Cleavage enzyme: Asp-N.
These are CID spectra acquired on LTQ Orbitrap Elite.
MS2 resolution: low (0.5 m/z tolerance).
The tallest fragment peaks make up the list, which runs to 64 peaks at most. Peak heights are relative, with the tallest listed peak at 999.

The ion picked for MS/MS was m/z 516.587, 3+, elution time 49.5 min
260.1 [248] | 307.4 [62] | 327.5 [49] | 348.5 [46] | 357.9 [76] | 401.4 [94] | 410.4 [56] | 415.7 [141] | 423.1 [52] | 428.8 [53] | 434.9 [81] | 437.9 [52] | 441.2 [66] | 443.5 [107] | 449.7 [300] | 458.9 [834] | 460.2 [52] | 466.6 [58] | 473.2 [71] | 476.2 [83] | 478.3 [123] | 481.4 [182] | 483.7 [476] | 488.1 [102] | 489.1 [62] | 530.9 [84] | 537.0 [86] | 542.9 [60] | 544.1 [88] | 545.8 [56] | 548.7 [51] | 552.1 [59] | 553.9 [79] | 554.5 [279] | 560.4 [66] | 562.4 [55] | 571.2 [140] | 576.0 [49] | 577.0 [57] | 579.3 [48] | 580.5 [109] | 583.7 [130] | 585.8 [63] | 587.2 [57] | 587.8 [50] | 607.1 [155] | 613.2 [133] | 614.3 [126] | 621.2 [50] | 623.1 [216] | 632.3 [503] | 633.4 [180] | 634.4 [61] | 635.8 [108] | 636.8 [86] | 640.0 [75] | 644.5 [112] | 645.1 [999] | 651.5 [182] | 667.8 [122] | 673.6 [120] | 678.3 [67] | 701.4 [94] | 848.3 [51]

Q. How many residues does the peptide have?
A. 14 residues in total.

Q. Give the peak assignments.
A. y2 +IK 260.1; y4 +VE 488.1; y6 +GS 632.3; y10²⁺ 554.5; y11²⁺ +H 623.1; y11³⁺ 415.7; y12²⁺ +T 673.6; b4 441.2; b7²⁺ +GRF 401.4; b8²⁺ +D 458.9; b10²⁺ +GS 530.9; b11²⁺ +V 580.5; b12²⁺ +E 645.1; b13²⁺ +I 701.4; b4-H2O 423.1; b11-H2O²⁺ 571.2; b12-H2O²⁺ 635.8; b8-H2O²⁺ or y12³⁺ 449.7; b9-H2O²⁺ or y13³⁺ 478.3; y6 M+1 633.4

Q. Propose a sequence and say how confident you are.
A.
  DSTHGRFDGSVEIK (0.99)